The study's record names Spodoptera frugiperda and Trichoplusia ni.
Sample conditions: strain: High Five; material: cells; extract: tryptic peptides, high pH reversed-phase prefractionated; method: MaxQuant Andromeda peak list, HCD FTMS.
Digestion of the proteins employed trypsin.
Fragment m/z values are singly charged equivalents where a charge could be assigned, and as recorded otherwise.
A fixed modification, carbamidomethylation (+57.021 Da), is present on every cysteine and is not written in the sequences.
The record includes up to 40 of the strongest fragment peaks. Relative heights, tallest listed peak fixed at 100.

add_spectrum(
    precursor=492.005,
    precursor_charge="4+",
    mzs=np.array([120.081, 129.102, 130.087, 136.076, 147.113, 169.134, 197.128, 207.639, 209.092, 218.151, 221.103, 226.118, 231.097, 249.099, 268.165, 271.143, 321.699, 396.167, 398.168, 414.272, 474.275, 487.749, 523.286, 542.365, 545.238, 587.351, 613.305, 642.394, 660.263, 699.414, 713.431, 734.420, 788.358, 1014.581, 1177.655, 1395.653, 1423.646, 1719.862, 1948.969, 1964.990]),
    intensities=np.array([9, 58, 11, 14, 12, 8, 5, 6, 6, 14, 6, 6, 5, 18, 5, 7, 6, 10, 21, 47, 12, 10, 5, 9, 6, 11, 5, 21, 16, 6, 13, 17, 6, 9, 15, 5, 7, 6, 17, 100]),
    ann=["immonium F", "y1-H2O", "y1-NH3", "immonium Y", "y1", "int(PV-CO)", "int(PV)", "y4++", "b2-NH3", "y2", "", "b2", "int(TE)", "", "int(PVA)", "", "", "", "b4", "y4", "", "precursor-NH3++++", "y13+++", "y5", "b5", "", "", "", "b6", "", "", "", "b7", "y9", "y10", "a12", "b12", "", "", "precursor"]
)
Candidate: KN[Ammonia-loss]GDFDKYTEELKPVAK, 75%; alternatively another sequence or form, 25%
Neutral mass: 1963.991 Da